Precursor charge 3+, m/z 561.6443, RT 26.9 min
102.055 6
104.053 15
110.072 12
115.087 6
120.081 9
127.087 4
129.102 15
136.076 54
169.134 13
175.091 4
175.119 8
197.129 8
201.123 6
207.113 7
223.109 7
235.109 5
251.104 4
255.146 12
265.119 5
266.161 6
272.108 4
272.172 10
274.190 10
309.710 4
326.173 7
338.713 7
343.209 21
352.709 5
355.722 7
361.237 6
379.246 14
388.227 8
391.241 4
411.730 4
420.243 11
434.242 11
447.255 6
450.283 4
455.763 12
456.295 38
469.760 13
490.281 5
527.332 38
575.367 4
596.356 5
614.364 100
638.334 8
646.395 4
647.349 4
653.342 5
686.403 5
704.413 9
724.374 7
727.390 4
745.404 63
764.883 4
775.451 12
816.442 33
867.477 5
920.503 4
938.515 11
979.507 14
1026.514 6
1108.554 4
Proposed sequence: HKIPVEYAMSALAPR [tentative, 50%] / HKLPVEYAMSALAPR [tentative, 50%]
Neutral mass: 1681.911 Da
Peaks accounted for, taking the likeliest candidate:
102.055 → Imm-E
104.053 → Imm-M
110.072 → Imm-H
136.076 → Imm-Y
169.134 → internal PV-CO
175.119 → y1
197.129 → internal PV
207.113 → internal YA-CO
235.109 → internal YA
255.146 → y2-NH3
266.161 → b2
272.172 → y2
326.173 → internal PVE
343.209 → y3
352.709 → b6²⁺
361.237 → b3-H2O
379.246 → b3
434.242 → b7²⁺
456.295 → y4
469.760 → b8²⁺
527.332 → y5
575.367 → b5
596.356 → y6-H2O
614.364 → y6
686.403 → b6-H2O
704.413 → b6
727.390 → y7-H2O
745.404 → y7
816.442 → y8
867.477 → b7
920.503 → b8-H2O
938.515 → b8
979.507 → y9
1108.554 → y10

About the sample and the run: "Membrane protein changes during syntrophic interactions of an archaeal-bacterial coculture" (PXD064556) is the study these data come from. Species listed for the study: Nitratidesulfovibrio vulgaris str. Hildenborough and Methanococcus maripaludis S2. Digested with trypsin. These are HCD spectra acquired on Orbitrap Exploris 480.